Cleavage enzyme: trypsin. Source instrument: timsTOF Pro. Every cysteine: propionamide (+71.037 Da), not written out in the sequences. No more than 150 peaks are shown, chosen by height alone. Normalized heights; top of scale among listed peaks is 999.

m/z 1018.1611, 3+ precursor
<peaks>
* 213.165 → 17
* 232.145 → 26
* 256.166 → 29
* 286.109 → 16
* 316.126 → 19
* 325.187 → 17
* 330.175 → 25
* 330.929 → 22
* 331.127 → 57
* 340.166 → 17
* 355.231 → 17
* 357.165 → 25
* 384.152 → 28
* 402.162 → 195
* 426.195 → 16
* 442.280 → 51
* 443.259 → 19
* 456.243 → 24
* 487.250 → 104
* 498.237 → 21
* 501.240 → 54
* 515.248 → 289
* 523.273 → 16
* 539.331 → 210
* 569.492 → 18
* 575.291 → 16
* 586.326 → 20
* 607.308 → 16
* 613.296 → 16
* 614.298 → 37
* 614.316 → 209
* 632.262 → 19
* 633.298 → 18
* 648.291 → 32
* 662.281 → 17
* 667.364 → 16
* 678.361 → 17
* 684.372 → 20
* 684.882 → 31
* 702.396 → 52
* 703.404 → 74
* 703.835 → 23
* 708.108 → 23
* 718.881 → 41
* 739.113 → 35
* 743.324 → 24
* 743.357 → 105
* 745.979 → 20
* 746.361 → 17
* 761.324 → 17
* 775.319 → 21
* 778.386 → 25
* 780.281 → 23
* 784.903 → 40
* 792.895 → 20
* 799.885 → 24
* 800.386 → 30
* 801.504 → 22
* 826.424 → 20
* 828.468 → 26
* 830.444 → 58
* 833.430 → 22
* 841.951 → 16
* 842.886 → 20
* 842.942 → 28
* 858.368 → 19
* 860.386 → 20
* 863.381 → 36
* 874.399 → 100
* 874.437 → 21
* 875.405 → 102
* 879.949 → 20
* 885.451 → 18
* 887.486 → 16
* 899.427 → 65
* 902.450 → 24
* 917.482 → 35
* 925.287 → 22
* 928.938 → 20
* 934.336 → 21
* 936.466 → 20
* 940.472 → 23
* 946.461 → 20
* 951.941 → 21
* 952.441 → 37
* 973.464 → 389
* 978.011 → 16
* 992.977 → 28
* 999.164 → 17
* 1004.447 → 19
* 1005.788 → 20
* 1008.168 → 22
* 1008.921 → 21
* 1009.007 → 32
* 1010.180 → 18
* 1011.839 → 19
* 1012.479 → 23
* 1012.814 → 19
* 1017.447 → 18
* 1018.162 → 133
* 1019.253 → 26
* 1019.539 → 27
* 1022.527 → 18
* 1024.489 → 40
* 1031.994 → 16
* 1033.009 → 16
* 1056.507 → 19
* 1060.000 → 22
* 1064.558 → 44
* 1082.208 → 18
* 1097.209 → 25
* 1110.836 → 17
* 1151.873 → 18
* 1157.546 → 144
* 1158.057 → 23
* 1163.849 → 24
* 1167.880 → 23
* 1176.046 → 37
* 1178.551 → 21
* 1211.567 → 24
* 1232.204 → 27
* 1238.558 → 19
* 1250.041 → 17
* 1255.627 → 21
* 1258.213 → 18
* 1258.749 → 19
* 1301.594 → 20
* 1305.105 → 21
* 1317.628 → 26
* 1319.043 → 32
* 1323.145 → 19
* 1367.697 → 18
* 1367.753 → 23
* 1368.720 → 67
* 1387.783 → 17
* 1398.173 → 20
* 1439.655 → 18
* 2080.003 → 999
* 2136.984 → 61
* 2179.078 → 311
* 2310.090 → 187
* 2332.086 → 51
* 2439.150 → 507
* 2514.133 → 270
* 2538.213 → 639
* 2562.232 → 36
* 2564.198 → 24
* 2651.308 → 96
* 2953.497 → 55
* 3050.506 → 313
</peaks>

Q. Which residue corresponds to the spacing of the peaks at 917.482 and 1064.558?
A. The step is 147.076; phenylalanine (F) has residue mass 147.068 and matches it.

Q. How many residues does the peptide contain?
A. Residues: 28.

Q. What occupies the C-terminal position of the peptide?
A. Arginine, written R.

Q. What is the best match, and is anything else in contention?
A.
  SGDAAIVEMVPGKPM(+15.99)CVESFSQYPPLGR: very strong, 99%

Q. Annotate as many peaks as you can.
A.
mz,ion
232.15,y2
442.28,y4
539.33,y5
702.40,y6
830.44,y7
917.48,y8
1064.56,y9
899.43,y15++
2080.00,y18
2179.08,y19
2310.09,y20
2439.15,y21
2538.21,y22
2651.31,y23
331.13,b4
402.16,b5
515.25,b6
614.32,b7
743.36,b8
874.40,b9
973.46,b10
1255.63,b13
1176.05,b22++
2514.13,b23
1439.66,b27++
1031.99,y18-NH3++
1211.57,y21-NH3++
1317.63,y23-NH3++
384.15,b5-H2O
1060.00,b20-NH3++
487.25,a6
1012.48,precursor-NH3+++
1018.16,precursor+++
256.17,int AAI
875.41,b9 isotope
1012.81,precursor-NH3+++ isotope

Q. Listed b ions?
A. b4, b5, b6, b7, b8, b9, b10, b13, b22, b23 and b27.